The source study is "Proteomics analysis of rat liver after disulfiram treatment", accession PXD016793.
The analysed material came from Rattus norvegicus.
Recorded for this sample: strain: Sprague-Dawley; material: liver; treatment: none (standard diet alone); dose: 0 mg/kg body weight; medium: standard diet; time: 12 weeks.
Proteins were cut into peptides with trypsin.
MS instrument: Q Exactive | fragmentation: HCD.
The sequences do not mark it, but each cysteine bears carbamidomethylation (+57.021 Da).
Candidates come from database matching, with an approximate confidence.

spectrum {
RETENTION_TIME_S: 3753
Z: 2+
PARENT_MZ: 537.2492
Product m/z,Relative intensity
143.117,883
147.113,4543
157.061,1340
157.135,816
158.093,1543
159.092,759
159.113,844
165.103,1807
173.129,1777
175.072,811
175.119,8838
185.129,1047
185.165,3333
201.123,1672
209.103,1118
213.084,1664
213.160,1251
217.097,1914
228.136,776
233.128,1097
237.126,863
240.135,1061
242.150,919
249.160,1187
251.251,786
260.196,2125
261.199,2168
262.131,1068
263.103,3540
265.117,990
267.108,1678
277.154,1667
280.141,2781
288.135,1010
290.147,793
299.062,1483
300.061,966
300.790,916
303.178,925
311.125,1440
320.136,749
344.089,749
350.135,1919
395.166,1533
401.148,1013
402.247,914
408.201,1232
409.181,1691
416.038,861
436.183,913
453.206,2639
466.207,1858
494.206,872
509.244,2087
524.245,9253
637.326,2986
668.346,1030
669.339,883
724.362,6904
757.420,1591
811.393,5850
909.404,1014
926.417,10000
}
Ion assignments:
ion	m/z
internal SS-H2O	157.061
internal IA-CO	157.135
y1-NH3	158.093
internal SI-CO	173.129
internal SS	175.072
y1	175.119
internal IA	185.129
internal SI	201.123
b2	263.103
y2	290.147
b3	350.135
y3-NH3	436.183
y3	453.206
y4	524.245
y5	637.326
y6	724.362
y7	811.393
y8-NH3	909.404
y8	926.417
Peptide matches: {"FN(+0.98)SSIAYDR": "99%"}
PTMs: deamidation on N2
Molecular formula: C47H68N12O17
Calculated mass: 1072.4825 Da
Mass error: +1.2 ppm
Explained intensity: 51%
Bonds covered: 8 of 8
Source protein: Argininosuccinate lyase (Asl, P20673)
Position in protein: 24-32
Species: Rattus norvegicus
Measured neutral mass: 1072.484 Da
Order not fixed by the main ion series: none